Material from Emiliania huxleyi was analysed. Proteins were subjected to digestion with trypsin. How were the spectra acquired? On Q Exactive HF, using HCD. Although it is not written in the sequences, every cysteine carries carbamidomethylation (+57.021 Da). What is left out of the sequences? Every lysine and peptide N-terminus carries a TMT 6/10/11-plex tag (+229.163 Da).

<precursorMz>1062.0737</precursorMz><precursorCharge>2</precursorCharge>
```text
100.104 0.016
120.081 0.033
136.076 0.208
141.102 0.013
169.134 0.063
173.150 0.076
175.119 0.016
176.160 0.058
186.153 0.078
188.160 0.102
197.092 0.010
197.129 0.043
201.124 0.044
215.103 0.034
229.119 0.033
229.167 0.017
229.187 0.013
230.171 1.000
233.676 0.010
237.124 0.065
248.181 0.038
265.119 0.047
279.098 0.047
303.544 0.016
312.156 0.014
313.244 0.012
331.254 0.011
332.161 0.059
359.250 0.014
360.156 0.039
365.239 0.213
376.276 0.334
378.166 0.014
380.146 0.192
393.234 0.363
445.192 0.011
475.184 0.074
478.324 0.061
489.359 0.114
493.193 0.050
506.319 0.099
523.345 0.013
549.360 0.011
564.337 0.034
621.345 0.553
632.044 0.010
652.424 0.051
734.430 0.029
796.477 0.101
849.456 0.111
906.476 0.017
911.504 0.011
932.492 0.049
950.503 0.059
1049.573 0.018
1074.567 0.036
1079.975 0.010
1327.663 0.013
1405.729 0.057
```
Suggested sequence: YLDIDTVYDGSYLK - near certain, 99%
PTMs: only the fixed ones
Calculated monoisotopic mass: 2122.1240 Da
Error: +4.2 ppm
Matched intensity: 73%
Residues whose order the peaks leave open: G10-S11
Ion assignments: {"376.276": "y1", "489.359": "y2", "652.424": "y3", "796.477": "y5", "911.504": "y6", "1074.567": "y7", "393.234": "b1", "506.319": "b2", "621.345": "b3", "734.430": "b4", "849.456": "b5", "950.503": "b6", "1049.573": "b7", "1327.663": "b9", "359.250": "y1-NH3", "932.492": "b6-H2O", "365.239": "a1", "478.324": "a2", "201.124": "int. TV", "229.119": "int. LD", "279.098": "int. YD", "378.166": "int. VYD", "445.192": "int. DIDT", "136.076": "imm Y", "230.171": "whole tag"}